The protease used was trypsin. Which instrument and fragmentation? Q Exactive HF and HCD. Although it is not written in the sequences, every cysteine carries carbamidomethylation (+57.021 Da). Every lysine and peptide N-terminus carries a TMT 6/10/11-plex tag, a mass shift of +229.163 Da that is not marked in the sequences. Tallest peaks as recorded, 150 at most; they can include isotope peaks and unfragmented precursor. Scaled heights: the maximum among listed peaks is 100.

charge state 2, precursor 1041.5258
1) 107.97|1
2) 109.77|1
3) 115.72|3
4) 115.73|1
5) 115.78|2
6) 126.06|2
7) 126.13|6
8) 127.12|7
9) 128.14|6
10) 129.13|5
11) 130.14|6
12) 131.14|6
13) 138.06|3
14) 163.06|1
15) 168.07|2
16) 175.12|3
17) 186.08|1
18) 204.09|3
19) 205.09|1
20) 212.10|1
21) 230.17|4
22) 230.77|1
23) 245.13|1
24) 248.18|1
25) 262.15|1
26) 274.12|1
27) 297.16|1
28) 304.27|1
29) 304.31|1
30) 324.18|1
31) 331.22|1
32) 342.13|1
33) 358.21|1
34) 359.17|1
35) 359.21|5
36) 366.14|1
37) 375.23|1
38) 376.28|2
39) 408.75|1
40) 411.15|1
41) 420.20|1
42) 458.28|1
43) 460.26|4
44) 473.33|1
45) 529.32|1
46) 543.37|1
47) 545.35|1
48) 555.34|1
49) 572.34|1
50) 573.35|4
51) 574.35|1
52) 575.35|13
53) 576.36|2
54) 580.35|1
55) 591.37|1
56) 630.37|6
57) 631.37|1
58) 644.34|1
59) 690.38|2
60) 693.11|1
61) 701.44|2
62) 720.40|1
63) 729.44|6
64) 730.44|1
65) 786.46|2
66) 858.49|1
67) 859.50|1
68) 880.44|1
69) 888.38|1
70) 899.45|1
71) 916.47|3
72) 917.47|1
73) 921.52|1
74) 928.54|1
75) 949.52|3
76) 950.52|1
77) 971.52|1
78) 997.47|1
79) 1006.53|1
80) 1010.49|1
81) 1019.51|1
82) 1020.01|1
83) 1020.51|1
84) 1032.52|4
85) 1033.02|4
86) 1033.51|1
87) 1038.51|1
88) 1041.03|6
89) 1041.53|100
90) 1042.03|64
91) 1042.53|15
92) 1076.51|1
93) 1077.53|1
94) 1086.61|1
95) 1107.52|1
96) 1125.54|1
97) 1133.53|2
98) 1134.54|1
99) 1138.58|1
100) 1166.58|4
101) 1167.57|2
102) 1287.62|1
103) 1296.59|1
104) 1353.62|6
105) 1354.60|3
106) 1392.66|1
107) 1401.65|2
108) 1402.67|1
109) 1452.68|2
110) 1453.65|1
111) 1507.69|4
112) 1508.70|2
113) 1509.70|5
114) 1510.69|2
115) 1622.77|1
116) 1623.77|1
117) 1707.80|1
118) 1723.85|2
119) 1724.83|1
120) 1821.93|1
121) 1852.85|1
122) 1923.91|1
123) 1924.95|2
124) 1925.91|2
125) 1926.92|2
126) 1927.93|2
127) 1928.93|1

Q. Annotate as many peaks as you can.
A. y1 175.12, y2 262.15, y3 375.23, y5 575.35, y6 690.38, y8 916.47, y9 1076.51, y10 1133.53, y11 1296.59, y12 1353.62, y13 1452.68, y14 1509.70, y15 1622.77, y16 1723.85, b1 359.21, b2 460.26, b3 573.35, b4 630.37, b5 729.44, b6 786.46, b7 949.52, b8 1006.53, b9 1166.58, b11 1392.66, b12 1507.69, b14 1707.80, y2-17 245.13, y3-17 358.21, y8-17 899.45, b3-18 555.34, a1 331.22, a3 545.35, a5 701.44, a7 921.52, a9 1138.58, p-18^2 1032.52, p^2 1041.53, int(PED) 342.13, tag ion 230.17, reporter 126.13, reporter 127.12, reporter 128.14, reporter 129.13, reporter 130.14, reporter 131.14, b3+i 574.35, y5+i 576.36, b4+i 631.37, b5+i 730.44, y8+i 917.47, p-18^2+i 1033.02, p-18^2+2i 1033.51, p^2+i 1042.03, p^2+2i 1042.53, b9+i 1167.57, b12+i 1508.70, y15+i 1623.77

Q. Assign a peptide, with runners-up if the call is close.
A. {"ETLGVGYGCPEDSLISR": 0.99}

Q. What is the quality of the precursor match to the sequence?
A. The calculated m/z equals 1041.5224; accordingly, the error equals +3.3 ppm.

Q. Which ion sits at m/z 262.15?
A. The annotation at m/z 262.15 is y2, which stands for the last 2 residues (SR), charge 1+.

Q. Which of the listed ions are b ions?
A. b1, b2, b3, b4, b5, b6, b7, b8, b9, b11, b12 and b14.